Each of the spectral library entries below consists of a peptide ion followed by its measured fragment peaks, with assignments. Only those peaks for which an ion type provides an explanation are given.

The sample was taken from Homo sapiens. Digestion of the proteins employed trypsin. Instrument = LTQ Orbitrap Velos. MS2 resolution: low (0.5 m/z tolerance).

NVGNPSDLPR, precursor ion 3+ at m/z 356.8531
{272.07, 80.04}(y(2)) {342.58, 100.00}(y(6)(2+) or b(7)(2+)) {351.01, 76.03}(p-H2O(3+)) {385.18, 89.82}(y(3) or b(4)) {399.10, 79.12}(b(8)(2+))
Confidence: probable